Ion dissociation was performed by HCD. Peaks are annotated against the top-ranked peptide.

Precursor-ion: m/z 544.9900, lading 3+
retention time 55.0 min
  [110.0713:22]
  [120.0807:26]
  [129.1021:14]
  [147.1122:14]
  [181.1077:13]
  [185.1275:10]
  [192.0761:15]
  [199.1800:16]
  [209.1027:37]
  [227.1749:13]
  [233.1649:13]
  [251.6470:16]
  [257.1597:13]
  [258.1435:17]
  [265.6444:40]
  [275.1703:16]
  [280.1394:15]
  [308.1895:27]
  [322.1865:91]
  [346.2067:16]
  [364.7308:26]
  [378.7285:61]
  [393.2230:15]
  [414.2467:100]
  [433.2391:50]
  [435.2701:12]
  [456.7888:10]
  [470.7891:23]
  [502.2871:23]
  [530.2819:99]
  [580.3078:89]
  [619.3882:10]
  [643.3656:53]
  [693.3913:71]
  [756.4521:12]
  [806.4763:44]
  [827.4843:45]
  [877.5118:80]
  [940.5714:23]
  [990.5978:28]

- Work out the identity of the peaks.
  {"147.1122": "y1 +K", "275.1703": "y2 +Q", "346.2067": "y3 +A", "433.2391": "y4 +S", "580.3078": "y5 +F", "693.3913": "y6 +L", "806.4763": "y7 +L", "877.5118": "y8 +A", "990.5978": "y9 +L", "209.1027": "b2 +AH", "280.1394": "b3 +A", "393.2230": "b4 +L", "530.2819": "b5 +H", "265.6444": "b5^2", "643.3656": "b6 +L", "322.1865": "b6^2", "756.4521": "b7 +L", "378.7285": "b7^2", "827.4843": "b8 +A", "414.2467": "b8^2", "940.5714": "b9 +L", "470.7891": "b9^2", "129.1021": "y1-H2O", "257.1597": "y2-H2O", "258.1435": "y2-NH3", "181.1077": "a2", "502.2871": "a5", "185.1275": "int(AL)", "199.1800": "int(LL-CO)", "227.1749": "int(LL)", "435.2701": "int(ALHL)", "110.0713": "imm(H)", "120.0807": "imm(F)"}

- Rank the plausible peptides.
  AHALHLLALLFSAQK
ID confidence: very strong, 99%

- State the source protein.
  Tetratricopeptide repeat protein 7A (TTC7A, Q9ULT0), residues 566 to 580.

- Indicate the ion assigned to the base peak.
  At m/z 414.2467: b8^2, corresponding to the first 8 residues (AHALHLLA), charge 2+.

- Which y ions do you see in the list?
  y1, y2, y3, y4, y5, y6, y7, y8 and y9.

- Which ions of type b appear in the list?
  b2, b3, b4, b5, b6, b7, b8 and b9.